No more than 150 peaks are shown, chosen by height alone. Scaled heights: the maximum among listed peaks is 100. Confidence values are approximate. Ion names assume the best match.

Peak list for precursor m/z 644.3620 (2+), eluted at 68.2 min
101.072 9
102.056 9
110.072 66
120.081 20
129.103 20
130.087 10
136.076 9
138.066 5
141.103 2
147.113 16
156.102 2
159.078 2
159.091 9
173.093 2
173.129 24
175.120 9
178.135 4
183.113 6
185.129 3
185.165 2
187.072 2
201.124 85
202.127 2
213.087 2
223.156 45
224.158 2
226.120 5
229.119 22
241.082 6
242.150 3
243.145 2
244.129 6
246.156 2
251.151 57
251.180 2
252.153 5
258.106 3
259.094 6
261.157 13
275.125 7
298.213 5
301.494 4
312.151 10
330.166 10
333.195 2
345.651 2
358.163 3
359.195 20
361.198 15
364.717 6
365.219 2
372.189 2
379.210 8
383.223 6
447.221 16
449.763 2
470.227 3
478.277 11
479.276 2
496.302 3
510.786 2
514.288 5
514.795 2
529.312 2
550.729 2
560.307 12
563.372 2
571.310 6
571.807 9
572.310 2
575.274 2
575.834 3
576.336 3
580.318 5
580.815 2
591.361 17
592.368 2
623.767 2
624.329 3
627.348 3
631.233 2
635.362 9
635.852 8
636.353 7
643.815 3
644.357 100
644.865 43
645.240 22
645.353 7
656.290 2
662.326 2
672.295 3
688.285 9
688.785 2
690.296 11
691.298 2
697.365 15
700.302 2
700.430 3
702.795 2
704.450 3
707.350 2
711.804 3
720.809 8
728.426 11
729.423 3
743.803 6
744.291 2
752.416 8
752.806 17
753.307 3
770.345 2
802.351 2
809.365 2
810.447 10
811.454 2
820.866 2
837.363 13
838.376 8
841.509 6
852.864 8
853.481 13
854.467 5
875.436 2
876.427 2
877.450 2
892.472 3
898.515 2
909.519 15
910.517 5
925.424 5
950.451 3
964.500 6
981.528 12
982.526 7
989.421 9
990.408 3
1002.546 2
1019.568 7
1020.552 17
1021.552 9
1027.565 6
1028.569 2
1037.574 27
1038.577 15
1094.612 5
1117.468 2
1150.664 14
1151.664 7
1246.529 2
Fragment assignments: immonium Q = 101.072 | immonium E = 102.056 | immonium H = 110.072 | y1-18 = 129.103 | y1-17 = 130.087 | y1 = 147.113 | int. GE-28 = 159.078 | int. GE = 187.072 | a2 = 223.156 | a2 iso1 = 224.158 | int. LQ = 242.150 | y2-18 = 243.145 | y2-17 = 244.129 | b2 = 251.151 | b2 iso1 = 252.153 | y2 = 261.157 | b3-18 = 361.198 | b6^2 = 364.717 | b6^2 iso1 = 365.219 | y3-18 = 372.189 | b3 = 379.210 | y4 = 447.221 | b8^2 = 449.763 | b4 = 478.277 | b4 iso1 = 479.276 | y9-17^2 = 510.786 | b9^2 = 514.288 | y5 = 560.307 | a5 = 563.372 | b10^2 = 571.310 | b10^2 iso1 = 571.807 | b10^2 iso2 = 572.310 | y10^2 = 575.834 | y10^2 iso1 = 576.336 | b5 = 591.361 | b5 iso1 = 592.368 | p-18^2 = 635.362 | p-17^2 = 635.852 | p-17^2 iso1 = 636.353 | y6 = 697.365 | a6 = 700.430 | b6 = 728.426 | b6 iso1 = 729.423 | y7 = 810.447 | y7 iso1 = 811.454 | b7 = 841.509 | b8 = 898.515 | y8 = 909.519 | y8 iso1 = 910.517 | y9-18 = 1019.568 | y9-17 = 1020.552 | y9-17 iso1 = 1021.552 | b9 = 1027.565 | b9 iso1 = 1028.569 | y9 = 1037.574 | y9 iso1 = 1038.577 | y10 = 1150.664 | y10 iso1 = 1151.664
Candidate peptides:
  HLQVLHIGENK, probability 99%
Modified residues: none; Precursor mass error: -0.1 ppm; Cleavages seen: 10 of 10; Order not shown by the fragments: none

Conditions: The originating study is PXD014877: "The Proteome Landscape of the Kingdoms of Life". The sample: organism: Gallus gallus; fraction: high-pH fraction 7. enzyme=trypsin. Instrument used: Q Exactive. Fragmentation used: HCD.